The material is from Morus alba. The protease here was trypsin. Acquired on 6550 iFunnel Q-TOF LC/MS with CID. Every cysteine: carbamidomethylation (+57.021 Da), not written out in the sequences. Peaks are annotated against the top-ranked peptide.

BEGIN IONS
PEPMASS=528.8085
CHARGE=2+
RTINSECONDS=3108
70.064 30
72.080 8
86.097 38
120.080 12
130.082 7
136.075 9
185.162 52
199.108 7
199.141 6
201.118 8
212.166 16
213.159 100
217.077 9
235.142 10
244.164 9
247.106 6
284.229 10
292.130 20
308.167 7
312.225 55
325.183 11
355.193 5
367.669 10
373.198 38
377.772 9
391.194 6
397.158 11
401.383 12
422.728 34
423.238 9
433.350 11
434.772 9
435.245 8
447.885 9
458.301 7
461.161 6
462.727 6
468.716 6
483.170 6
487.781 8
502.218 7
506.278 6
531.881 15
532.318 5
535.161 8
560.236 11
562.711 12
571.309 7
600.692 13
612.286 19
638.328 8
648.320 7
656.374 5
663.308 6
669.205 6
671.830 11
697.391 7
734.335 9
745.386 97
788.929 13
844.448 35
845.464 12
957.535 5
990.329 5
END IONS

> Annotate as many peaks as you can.
70.064: Imm-P | 72.080: Imm-V | 86.097: Imm-L/I | 120.080: Imm-F | 185.162: a2 | 213.159: b2 | 244.164: y2 | 284.229: a3 | 312.225: b3 | 355.193: y3-NH3 | 373.198: y6(2+) | 422.728: y7(2+) | 648.320: y5 | 745.386: y6 | 844.448: y7 | 957.535: y8

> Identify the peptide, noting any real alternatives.
VIVPEFQPK
How sure: 0.85
Runners-up: none close

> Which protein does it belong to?
E1 ubiquitin-activating enzyme (L484_011695, W9QQR2, Morus notabilis), residues 834 to 842.

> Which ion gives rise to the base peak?
The ion at m/z 213.159 is b2, corresponding to the first 2 residues (VI), charge 1+.